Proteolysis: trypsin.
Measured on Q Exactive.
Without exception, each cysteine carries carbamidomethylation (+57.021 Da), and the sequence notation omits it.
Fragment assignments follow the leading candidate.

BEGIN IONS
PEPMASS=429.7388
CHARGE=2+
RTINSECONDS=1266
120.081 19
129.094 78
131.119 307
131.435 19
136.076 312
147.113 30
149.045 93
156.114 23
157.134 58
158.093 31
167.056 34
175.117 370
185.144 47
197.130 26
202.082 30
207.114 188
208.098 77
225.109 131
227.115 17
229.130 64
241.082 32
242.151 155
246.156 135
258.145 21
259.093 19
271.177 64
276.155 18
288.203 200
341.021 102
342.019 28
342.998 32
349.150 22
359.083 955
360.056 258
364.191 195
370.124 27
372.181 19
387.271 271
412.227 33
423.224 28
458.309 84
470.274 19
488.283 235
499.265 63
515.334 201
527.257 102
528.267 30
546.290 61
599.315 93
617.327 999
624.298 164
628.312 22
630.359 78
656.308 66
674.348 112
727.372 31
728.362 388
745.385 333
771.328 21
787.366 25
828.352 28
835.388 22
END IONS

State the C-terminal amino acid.
Arginine, symbol R.

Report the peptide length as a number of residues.
Residues: 7.

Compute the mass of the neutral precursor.
A neutral mass of 857.463 Da follows from (m/z − 1.00728) × 2.

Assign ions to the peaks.
158.093 is y(1)-NH3 | 175.117 is y(1) | 229.130 is y(2)-NH3 | 242.151 is b(2) | 246.156 is y(2) | 364.191 is y(6)-H2O++ | 470.274 is y(4)-H2O | 488.283 is y(4) | 599.315 is y(5)-H2O | 617.327 is y(5) | 727.372 is y(6)-H2O | 728.362 is y(6)-NH3 | 745.385 is y(6)

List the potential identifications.
  LQEEIAR: near certain, 99%
Probably co-isolated: DSRPAEDGAVIR, 3+, precursor 429.22. Ions: 288.203 is y(2) | 387.271 is y(3) | 458.309 is y(4) | 515.334 is y(5) | 527.257 is b(5) | 630.359 is y(6) | 771.328 is b(7) | 828.352 is b(8)